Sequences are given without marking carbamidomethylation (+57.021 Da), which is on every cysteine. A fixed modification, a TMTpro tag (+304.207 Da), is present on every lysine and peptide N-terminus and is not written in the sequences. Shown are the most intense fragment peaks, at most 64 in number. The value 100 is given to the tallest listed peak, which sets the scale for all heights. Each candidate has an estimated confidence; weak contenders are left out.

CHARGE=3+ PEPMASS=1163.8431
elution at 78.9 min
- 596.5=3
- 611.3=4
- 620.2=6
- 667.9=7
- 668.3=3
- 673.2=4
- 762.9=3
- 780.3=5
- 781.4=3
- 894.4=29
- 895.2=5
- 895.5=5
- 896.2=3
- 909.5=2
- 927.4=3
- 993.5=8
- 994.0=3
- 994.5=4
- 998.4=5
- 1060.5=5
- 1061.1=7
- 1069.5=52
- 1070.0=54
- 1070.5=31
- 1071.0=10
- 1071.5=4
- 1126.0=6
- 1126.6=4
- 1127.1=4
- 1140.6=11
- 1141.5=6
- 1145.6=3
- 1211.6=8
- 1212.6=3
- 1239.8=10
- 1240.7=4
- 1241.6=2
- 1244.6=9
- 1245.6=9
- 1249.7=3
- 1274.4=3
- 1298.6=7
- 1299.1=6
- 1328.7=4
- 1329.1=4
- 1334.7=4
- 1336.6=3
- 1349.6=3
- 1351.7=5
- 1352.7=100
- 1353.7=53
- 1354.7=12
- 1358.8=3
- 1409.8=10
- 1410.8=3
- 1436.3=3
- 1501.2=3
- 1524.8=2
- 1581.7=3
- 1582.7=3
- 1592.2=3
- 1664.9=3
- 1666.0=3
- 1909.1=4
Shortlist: {"WSNTGCQTLPSQDEGPSEAFVNCDENSR": "90%"}
Error: -2.7 ppm; Share of listed intensity explained: 55%; Bonds covered: 10 of 27; From protein: Polymeric immunoglobulin receptor (PIGR, F6WY82); Protein positions: 498-525; Measured neutral mass: 3488.507 Da; Residues whose order the peaks leave open: W1-T8, P10-Q12, D13-E14, P16-E18, F20-V21, D24-R28
Peak labels: 1352.7 is b9, 1353.7 is b9 iso1, 1069.5 is y19++, 894.4 is y7, 1140.6 is y9, 1239.8 is b8, 1211.6 is y10, 1298.6 is b21++, 1126.0 is y20++, 620.2 is y5, 1141.5 is y9 iso1, 1060.5 is y19-H2O++, 780.3 is y6, 1334.7 is b9-H2O, 1909.1 is b14, 1581.7 is y14, 1582.7 is y14 iso1, 1212.6 is y10 iso1, 762.9 is y13++, 1666.0 is b12 iso1, 1664.9 is b12, 781.4 is y6 iso1, 1524.8 is y13

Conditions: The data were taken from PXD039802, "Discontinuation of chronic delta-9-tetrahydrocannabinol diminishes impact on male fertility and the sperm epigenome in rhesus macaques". Species of origin: Macaca mulatta. Recorded for this sample: run type: fraction series; material: seminal fluid; mixed conditions: pre-THC, moderate THC, heavy THC and post-discontinuation samples plus pooled reference. Digested with trypsin. Note that the instrument was Orbitrap Fusion. Fragment tolerance: 0.5 m/z.